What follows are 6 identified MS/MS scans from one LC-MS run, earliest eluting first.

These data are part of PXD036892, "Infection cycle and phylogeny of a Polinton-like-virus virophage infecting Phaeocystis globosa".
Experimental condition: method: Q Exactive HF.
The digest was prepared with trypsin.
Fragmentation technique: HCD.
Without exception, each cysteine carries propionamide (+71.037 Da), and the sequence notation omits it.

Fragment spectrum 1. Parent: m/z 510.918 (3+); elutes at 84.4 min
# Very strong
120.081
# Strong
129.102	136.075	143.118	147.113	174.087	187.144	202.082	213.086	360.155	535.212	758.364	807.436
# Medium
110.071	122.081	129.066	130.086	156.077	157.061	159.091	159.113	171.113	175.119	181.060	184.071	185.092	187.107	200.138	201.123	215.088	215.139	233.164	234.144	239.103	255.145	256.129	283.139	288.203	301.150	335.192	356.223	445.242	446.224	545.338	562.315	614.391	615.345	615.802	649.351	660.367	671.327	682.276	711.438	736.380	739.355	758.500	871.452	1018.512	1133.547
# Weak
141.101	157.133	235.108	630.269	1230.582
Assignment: NSVPDFISSVQTSK and a sodium ion in place of a proton (+21.982 Da), position not fixed by the fragments 90%
Peak labels:
120.081 → immonium F
129.102 → y1-H2O
130.086 → y1-NH3
147.113 → y1
174.087 → a2
184.071 → b2-H2O
202.082 → b2
234.144 → y2
283.139 → b3-H2O
301.150 → b3
335.192 → y3
445.242 → y4-H2O
446.224 → y4-NH3
535.212 → b5
562.315 → y5
615.802 → y11^2
649.351 → y6
682.276 → b6
736.380 → y7
1133.547 → y10

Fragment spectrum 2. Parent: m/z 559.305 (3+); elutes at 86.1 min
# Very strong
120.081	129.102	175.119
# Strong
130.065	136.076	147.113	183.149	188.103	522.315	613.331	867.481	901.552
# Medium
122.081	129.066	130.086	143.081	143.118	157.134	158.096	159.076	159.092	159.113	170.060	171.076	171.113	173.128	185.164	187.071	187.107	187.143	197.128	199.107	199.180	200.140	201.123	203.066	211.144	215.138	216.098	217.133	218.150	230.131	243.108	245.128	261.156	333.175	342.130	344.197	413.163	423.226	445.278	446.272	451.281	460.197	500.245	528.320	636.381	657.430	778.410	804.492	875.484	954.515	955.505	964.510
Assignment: KAN(+0.98)GQIVSVNQIFEK 85% or KANGQ(+0.98)IVSVNQIFEK 10%
Too few site-determining ions to place the modification firmly.
Monoisotopic mass: 1674.8941 Da
Peak labels, taking the likeliest candidate:
120.081 → immonium F
129.102 → y1-H2O
130.086 → y1-NH3
147.113 → y1
200.140 → b2
423.226 → y3
500.245 → b5
613.331 → b6
778.410 → y6
964.510 → y8

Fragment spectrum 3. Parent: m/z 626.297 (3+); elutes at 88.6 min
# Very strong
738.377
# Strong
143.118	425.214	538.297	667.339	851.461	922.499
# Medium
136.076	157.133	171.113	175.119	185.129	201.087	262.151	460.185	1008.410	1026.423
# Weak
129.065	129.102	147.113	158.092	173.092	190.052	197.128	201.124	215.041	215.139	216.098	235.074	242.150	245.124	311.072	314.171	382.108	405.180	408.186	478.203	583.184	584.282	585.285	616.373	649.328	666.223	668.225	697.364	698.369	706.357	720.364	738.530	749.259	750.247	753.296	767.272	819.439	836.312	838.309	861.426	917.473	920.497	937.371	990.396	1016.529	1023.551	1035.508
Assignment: AVAM(+31.99)M(+15.99)SNTTAIAELYSR 90%
Monoisotopic mass: 1875.8706 Da
Peak labels:
136.076 → immonium Y
143.118 → a2
157.133 → AI-CO internal
158.092 → y1-NH3
171.113 → b2
173.092 → TA internal
175.119 → y1
185.129 → AI internal
201.087 → AE internal
216.098 → NT internal
235.074 → AM(+31.99) internal
242.150 → b3
245.124 → y2-NH3
262.151 → y2
311.072 → M(+31.99)M(+15.99) internal
314.171 → IAE internal
382.108 → AM(+31.99)M(+15.99) internal
405.180 → b4
408.186 → y3-NH3
425.214 → y3
538.297 → y4
649.328 → y5-H2O
667.339 → y5
720.364 → y6-H2O
738.377 → y6
753.296 → b7
851.461 → y7
922.499 → y8
937.371 → b9-H2O
1008.410 → b10-H2O
1023.551 → y9
1026.423 → b10

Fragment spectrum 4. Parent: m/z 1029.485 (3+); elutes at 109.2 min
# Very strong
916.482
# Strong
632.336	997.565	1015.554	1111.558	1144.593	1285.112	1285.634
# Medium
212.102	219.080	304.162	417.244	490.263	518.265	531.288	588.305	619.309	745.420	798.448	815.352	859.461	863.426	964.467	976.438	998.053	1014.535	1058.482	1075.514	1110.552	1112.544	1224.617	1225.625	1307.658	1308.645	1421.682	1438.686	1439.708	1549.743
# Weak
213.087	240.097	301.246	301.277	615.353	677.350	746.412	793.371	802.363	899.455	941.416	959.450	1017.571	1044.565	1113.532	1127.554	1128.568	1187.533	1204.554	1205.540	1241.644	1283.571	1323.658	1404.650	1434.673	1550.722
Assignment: SLM(+15.99)GLTNNEVETTEQNYEVGNITNIER isolated at M+2 95%
Monoisotopic mass: 3083.4353 Da
Peak labels:
304.162 → y2
417.244 → y3
518.265 → b5
531.288 → y4
619.309 → b6
632.336 → y5
745.420 → y6
859.461 → y7
899.455 → y8-NH3
916.482 → y8
976.438 → b9
1015.554 → y9
1058.482 → b10-NH3
1075.514 → b10
1127.554 → y10-NH3
1144.593 → y10
1187.533 → b11-NH3
1204.554 → b11
1307.658 → y11
1549.743 → y13

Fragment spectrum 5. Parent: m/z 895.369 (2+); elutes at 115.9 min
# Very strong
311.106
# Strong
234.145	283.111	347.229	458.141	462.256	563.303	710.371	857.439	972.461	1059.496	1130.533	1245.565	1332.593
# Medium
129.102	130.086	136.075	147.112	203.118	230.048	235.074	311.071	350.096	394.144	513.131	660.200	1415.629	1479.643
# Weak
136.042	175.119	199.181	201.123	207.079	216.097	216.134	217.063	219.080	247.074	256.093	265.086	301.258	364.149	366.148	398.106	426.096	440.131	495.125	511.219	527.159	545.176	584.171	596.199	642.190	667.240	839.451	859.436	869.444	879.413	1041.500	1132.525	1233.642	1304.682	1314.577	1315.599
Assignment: FM(+31.99)M(+15.99)SDASDFFTDLSK 90%
Monoisotopic mass: 1788.7223 Da
Peak labels:
129.102 → y1-H2O
130.086 → y1-NH3
147.112 → y1
201.123 → LS internal
207.079 → M(+15.99)S-CO internal
216.134 → y2-H2O
217.063 → M(+15.99)S-H2O internal
234.145 → y2
235.074 → M(+15.99)S internal
283.111 → a2
311.071 → M(+31.99)M(+15.99) internal
311.106 → b2
347.229 → y3
364.149 → FTD internal
394.144 → b3-CH4SO
398.106 → M(+31.99)M(+15.99)S internal
440.131 → b3-H2O
458.141 → b3
462.256 → y4
511.219 → DFFT internal
513.131 → M(+31.99)M(+15.99)SD internal
527.159 → b4-H2O
545.176 → b4
563.303 → y5
596.199 → b5-CH4SO
642.190 → b5-H2O
660.200 → b5
667.240 → b6-CH4SO
710.371 → y6
857.439 → y7
972.461 → y8
1059.496 → y9
1130.533 → y10
1245.565 → y11
1314.577 → y12-H2O
1332.593 → y12
1415.629 → y13-CH4SO

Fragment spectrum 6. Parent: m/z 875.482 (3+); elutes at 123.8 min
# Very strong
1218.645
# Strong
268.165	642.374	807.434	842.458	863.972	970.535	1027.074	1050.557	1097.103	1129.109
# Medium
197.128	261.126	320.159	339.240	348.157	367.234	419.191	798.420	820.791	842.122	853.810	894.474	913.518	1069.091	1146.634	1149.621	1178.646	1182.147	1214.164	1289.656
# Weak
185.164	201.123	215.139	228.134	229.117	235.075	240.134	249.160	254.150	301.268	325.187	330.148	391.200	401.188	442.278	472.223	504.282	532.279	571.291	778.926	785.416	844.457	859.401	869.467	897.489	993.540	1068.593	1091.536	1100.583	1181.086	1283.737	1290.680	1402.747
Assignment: VPAVGM(+15.99)LNVIGSADGELATTLRPVAR isolated at M+1 90%
Monoisotopic mass: 2622.4163 Da
Peak labels:
197.128 → b2
215.139 → TL internal
228.134 → LN internal
261.126 → M(+15.99)L internal
268.165 → b3
325.187 → PAVG internal
339.240 → a4
367.234 → b4
442.278 → y4
472.223 → PAVGM(+15.99) internal
571.291 → b6
642.374 → y12^2
778.926 → y15^2
798.420 → b8
807.434 → y16^2
842.122 → y25^3
842.458 → y25^3 isotope
853.810 → parent-CH4SO^3
863.972 → y17^2
869.467 → parent-NH3^3
897.489 → b9
913.518 → y18^2
970.535 → y19^2
993.540 → b10-NH3
1027.074 → y20^2
1050.557 → b11-NH3
1068.593 → y21-CH4SO^2
1069.091 → y21-CH4SO^2 isotope
1097.103 → y22-CH4SO^2
1100.583 → y21^2
1129.109 → y22^2
1146.634 → y23-CH4SO^2
1178.646 → y23^2
1214.164 → y24^2
1283.737 → y12